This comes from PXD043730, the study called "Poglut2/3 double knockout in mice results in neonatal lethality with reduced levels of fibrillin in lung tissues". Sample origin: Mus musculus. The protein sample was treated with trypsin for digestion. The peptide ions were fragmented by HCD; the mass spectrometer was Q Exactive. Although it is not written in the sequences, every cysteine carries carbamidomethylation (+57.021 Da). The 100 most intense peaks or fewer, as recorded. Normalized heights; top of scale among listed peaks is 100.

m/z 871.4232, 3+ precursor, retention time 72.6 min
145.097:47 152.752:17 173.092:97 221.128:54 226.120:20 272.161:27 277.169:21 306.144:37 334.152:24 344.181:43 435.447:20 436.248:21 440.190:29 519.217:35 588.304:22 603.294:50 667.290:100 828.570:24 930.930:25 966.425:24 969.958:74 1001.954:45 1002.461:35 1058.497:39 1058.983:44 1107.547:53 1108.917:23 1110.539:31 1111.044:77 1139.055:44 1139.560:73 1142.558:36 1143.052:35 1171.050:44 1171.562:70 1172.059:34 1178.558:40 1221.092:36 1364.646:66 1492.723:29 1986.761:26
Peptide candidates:
  TAVGPALAAYRLEDTFGPDPTM[+15.9949]M[+15.9949]R, probability 0.90
Mods: oxidation on M22 and oxidation on M23; Formula: C113H178N30O37S2; Precursor mass error: +2.6 ppm; Explained intensity: 66%; Backbone bonds with an ion: 9 of 23; Source protein: CCN family member 2 (Ccn2, P29268); Location: 172-195; Species: Mus musculus; Observed mass: 2611.248 Da
Peak assignments: 145.097 [a2], 173.092 [b2], 226.120 [internal GPA], 272.161 [b3], 306.144 [internal AAY], 334.152 [y5++], 440.190 [y7++], 603.294 [y5-CH4SO], 667.290 [y5], 930.930 [y15++], 966.425 [y16++], 969.958 [y17-CH4SO++], 1001.954 [y17++], 1002.461 [y17++ iso1], 1058.497 [y18++], 1110.539 [y20-CH4SO++], 1111.044 [y20-CH4SO++ iso1], 1139.055 [y21-CH4SO++], 1139.560 [y21-CH4SO++ iso1], 1142.558 [y20++], 1143.052 [y20++ iso1], 1171.050 [y21++], 1171.562 [y21++ iso1], 1172.059 [y21++ iso2]